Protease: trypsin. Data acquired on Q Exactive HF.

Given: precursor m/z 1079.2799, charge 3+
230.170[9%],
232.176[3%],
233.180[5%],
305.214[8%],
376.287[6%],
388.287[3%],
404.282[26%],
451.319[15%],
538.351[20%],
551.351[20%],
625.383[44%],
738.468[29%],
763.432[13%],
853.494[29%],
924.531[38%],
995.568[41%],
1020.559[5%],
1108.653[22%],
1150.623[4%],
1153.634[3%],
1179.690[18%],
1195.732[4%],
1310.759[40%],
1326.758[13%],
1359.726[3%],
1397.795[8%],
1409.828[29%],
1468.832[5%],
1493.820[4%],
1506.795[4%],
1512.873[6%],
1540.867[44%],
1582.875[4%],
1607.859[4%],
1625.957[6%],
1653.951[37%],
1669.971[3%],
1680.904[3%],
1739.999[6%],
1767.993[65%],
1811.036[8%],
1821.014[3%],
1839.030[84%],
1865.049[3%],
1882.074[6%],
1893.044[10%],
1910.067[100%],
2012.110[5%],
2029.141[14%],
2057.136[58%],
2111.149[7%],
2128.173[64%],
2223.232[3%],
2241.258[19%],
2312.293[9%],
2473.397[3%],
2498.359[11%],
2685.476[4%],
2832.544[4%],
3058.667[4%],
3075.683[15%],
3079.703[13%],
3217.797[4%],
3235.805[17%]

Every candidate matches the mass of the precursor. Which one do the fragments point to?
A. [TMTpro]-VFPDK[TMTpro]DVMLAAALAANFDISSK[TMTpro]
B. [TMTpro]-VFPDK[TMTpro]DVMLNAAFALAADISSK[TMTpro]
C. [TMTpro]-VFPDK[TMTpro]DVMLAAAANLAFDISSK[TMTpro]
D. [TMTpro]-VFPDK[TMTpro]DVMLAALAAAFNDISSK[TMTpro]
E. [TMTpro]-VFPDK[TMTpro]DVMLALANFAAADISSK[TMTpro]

(B)

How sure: 99%
Peak labels: 305.214 (tag ion); 376.287 (a1); 404.282 (b1); 451.319 (y1); 538.351 (y2); 551.351 (b2); 625.383 (y3); 738.468 (y4); 763.432 (b4); 853.494 (y5); 924.531 (y6); 995.568 (y7); 1020.559 (b13-NH3^2); 1108.653 (y8); 1179.690 (y9); 1195.732 (b5); 1310.759 (b6); 1326.758 (y10); 1397.795 (y11); 1409.828 (b7); 1468.832 (y12); 1512.873 (a8); 1540.867 (b8); 1582.875 (y13); 1625.957 (a9); 1653.951 (b9); 1739.999 (a10); 1767.993 (b10); 1811.036 (a11); 1821.014 (b11-H2O); 1839.030 (b11); 1882.074 (a12); 1893.044 (b12-NH3); 1910.067 (b12); 2029.141 (a13); 2057.136 (b13); 2111.149 (b14-NH3); 2128.173 (b14); 2223.232 (b15-H2O); 2241.258 (b15); 2312.293 (b16); 2473.397 (y18); 2498.359 (b18); 2685.476 (y20); 2832.544 (y21); 3235.805 (precursor)